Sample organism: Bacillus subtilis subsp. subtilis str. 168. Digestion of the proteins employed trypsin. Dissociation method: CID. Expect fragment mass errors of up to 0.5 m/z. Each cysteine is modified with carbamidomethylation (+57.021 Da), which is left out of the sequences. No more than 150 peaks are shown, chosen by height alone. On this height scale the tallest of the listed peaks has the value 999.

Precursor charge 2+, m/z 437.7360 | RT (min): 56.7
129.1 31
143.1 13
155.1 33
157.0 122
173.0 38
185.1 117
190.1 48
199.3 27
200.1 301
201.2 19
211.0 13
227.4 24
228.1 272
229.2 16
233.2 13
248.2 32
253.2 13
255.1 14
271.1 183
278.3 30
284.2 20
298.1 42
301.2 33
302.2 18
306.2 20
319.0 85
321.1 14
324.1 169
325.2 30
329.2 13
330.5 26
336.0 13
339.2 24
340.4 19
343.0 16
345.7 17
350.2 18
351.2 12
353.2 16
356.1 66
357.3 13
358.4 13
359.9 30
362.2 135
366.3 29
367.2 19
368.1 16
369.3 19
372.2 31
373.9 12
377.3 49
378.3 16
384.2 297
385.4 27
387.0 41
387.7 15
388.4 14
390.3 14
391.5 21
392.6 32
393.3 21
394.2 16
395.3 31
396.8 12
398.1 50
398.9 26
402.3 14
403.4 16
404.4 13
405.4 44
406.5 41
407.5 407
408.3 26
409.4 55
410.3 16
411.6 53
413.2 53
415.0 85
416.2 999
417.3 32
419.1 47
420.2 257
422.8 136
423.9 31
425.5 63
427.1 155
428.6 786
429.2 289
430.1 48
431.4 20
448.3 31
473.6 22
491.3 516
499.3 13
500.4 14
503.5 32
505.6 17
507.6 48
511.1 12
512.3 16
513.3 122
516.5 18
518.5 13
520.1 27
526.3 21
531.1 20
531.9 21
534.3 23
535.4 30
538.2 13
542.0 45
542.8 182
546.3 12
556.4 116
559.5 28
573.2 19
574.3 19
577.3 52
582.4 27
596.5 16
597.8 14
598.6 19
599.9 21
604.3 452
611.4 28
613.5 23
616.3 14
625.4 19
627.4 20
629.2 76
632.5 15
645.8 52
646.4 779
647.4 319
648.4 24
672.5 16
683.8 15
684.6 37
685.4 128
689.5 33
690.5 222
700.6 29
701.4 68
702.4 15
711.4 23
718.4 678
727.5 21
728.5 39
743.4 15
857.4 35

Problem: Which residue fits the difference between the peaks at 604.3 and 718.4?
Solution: Observed 114.1, residue mass 114.0, matched to asparagine (N).

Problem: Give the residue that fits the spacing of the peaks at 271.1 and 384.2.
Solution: gap=113.1; residue=leucine or isoleucine (L/I); residue mass=113.1

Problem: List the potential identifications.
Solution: [Carbamyl]-LNLENTK, 0.90

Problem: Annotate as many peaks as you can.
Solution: 428.6 -> parent-H2O²⁺; 718.4 -> y6; 491.3 -> y4; 604.3 -> y5; 384.2 -> b3; 271.1 -> b2; 362.2 -> y3; 157.0 -> b1; 513.3 -> b4; 248.2 -> y2; 366.3 -> b3-H2O; 711.4 -> b6-NH3

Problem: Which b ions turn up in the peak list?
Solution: b1, b2, b3 and b4.

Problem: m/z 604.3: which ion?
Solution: At m/z 604.3 the ion is y5, which denotes the last 5 residues (LENTK), charge 1+.

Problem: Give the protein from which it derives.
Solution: Immunity protein WapI (wapI, Q07836), residues 130 to 136.

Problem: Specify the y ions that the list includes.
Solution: y2, y3, y4, y5 and y6.